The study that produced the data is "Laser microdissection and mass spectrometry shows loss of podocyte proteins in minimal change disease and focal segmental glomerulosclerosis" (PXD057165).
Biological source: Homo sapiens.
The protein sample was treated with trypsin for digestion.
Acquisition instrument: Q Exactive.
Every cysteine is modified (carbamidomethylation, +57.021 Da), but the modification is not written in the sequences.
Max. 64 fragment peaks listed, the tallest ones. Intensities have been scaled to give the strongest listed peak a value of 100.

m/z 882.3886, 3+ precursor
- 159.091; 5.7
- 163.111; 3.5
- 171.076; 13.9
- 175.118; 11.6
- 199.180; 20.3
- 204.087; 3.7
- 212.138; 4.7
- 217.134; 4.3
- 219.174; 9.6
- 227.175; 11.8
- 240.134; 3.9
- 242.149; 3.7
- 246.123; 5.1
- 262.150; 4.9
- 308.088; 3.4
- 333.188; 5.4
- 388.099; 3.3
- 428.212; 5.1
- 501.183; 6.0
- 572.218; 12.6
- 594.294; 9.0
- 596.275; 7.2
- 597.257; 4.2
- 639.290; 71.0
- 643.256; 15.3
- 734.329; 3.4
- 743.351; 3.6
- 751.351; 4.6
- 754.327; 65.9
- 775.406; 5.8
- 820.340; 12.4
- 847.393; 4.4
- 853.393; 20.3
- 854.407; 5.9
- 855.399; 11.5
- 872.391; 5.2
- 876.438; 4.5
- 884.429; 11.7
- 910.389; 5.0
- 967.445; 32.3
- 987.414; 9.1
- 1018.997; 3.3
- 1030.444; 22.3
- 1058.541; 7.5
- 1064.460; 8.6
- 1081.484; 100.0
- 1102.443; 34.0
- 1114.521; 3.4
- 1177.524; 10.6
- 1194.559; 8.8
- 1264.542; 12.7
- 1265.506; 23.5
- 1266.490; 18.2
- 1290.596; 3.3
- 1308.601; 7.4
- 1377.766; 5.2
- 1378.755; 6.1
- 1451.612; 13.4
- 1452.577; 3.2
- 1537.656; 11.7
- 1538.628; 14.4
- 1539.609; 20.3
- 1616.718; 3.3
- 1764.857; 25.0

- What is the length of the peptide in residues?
  Its length is 21 residues.

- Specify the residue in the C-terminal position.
  Arginine (R)

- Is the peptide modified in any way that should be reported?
  Yes. Modification entry: oxidation on M5 and oxidation on M8.

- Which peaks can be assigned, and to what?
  {"175.118": "y1", "262.150": "y2", "333.188": "y3", "594.294": "y5", "639.290": "b5", "754.327": "y6", "853.393": "y7", "967.445": "y8", "1030.444": "b8", "1064.460": "y9-NH3", "1081.484": "y9", "1177.524": "b9", "1194.559": "y10", "1290.596": "y11-H2O", "1308.601": "y11", "1451.612": "b11"}

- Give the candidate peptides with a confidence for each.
  RFSTM[Oxidation]PFM[Oxidation]FCNINNVCNFASR (confidence 99%)

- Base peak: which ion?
  m/z 1081.484 is due to y9, that is, the last 9 residues (NNVCNFASR), charge 1+.

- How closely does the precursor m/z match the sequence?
  The theoretical m/z is 882.3887, which gives an error of -0.1 ppm.